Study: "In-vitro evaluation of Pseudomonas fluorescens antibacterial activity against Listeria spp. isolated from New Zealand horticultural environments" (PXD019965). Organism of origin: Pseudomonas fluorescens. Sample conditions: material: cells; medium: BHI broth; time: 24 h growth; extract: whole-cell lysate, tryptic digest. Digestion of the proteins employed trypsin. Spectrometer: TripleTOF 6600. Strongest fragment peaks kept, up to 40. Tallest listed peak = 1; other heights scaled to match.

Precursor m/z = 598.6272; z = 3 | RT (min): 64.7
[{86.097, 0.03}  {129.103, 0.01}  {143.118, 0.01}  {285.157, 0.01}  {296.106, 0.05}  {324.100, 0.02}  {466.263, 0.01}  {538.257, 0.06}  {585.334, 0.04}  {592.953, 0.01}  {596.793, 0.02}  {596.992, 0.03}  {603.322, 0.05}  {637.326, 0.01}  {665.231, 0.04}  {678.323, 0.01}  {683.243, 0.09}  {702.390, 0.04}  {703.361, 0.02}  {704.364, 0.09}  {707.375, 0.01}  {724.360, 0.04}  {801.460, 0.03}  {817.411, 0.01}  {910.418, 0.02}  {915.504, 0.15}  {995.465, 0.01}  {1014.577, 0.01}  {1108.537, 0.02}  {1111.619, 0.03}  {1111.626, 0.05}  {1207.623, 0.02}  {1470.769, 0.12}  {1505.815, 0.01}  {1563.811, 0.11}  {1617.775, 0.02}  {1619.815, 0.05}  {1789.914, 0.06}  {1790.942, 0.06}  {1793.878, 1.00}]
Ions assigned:
466.26,y4
603.32,y5 +H
702.39,y6 +V
801.46,y7 +V
915.50,y8 +N
1014.58,y9 +V
1111.63,y10 +P
707.38,y13^2 +STN
1470.77,y14 +G
817.41,y15^2 +Y
324.10,b2 +C[+57.0215]Y
683.24,b6
129.10,y1-18
665.23,b6-18
296.11,a2
592.95,prec-17^3
Top candidate: C[+57.0215]YGSTNPVNVVHATFK 99%
Modifications: carbamidomethylation on C1
Precursor mass error: +1.7 ppm
Intensity explained: 28%
Bond coverage: 10 of 15
From protein: Small ribosomal subunit protein uS5 (rpsE, Q3K605)
Protein positions: 128-143
Protein's organism: Pseudomonas fluorescens
Precursor neutral mass: 1792.860 Da
Residues the ladder does not order: S4-N6, A13-K16